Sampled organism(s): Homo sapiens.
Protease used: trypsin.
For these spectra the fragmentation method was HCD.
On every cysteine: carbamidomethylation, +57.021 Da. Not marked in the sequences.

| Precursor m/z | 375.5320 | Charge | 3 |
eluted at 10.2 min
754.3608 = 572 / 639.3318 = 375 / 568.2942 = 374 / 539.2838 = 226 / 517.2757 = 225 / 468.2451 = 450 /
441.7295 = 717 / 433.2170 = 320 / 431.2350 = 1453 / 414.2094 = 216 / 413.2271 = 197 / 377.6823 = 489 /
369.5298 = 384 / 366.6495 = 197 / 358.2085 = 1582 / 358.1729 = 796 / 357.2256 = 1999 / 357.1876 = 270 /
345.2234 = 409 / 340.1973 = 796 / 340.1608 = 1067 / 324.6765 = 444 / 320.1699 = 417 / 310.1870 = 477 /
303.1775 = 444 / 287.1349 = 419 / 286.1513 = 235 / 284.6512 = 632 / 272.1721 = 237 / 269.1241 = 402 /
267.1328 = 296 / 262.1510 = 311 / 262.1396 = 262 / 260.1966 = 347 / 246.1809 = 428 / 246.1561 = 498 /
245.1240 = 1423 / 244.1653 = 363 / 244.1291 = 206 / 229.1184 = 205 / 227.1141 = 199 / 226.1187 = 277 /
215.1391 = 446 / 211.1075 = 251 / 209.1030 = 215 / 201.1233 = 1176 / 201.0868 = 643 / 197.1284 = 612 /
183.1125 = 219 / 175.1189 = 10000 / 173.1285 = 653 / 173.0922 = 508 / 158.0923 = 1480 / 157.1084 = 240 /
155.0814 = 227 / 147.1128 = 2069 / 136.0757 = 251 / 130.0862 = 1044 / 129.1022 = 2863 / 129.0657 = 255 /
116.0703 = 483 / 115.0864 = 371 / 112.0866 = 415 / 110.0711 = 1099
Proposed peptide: ELKDAHQQR 0.99
Modified residues: none
Calculated monoisotopic mass: 1123.5734 Da
Mass error: +0.7 ppm
Species: Homo sapiens
Measured neutral mass: 1123.574 Da
Order not shown by the fragments: E1-L2
Fragment matches:
754.3608 = 572 = y6 / 639.3318 = 375 = y5 / 568.2942 = 374 = y4 / 539.2838 = 226 = b5-H2O / 517.2757 = 225 = ? / 468.2451 = 450 = b4-H2O /
441.7295 = 717 = y7^2+ / 433.2170 = 320 = y7-NH3^2+ / 431.2350 = 1453 = y3 / 414.2094 = 216 = y3-NH3 / 413.2271 = 197 = y3-H2O / 377.6823 = 489 = y6^2+ /
369.5298 = 384 = precursor-H2O^3+ / 366.6495 = 197 = ? / 358.2085 = 1582 = ? / 358.1729 = 796 = ? / 357.2256 = 1999 = ? / 357.1876 = 270 = ? /
345.2234 = 409 = ? / 340.1973 = 796 = ? / 340.1608 = 1067 = ? / 324.6765 = 444 = ? / 320.1699 = 417 = y5^2+ / 310.1870 = 477 = ? /
303.1775 = 444 = y2 / 287.1349 = 419 = ? / 286.1513 = 235 = y2-NH3 / 284.6512 = 632 = y4^2+ / 272.1721 = 237 = ? / 269.1241 = 402 = ? /
267.1328 = 296 = ? / 262.1510 = 311 = ? / 262.1396 = 262 = ? / 260.1966 = 347 = ? / 246.1809 = 428 = ? / 246.1561 = 498 = ? /
245.1240 = 1423 = ? / 244.1653 = 363 = ? / 244.1291 = 206 = internal KD / 229.1184 = 205 = ? / 227.1141 = 199 = ? / 226.1187 = 277 = ? /
215.1391 = 446 = a2 / 211.1075 = 251 = ? / 209.1030 = 215 = internal AH / 201.1233 = 1176 = ? / 201.0868 = 643 = ? / 197.1284 = 612 = ? /
183.1125 = 219 = ? / 175.1189 = 10000 = y1 / 173.1285 = 653 = ? / 173.0922 = 508 = ? / 158.0923 = 1480 = y1-NH3 / 157.1084 = 240 = y1-H2O /
155.0814 = 227 = ? / 147.1128 = 2069 = ? / 136.0757 = 251 = ? / 130.0862 = 1044 = ? / 129.1022 = 2863 = ? / 129.0657 = 255 = ? /
116.0703 = 483 = ? / 115.0864 = 371 = ? / 112.0866 = 415 = imm(R-NH3) / 110.0711 = 1099 = imm(H)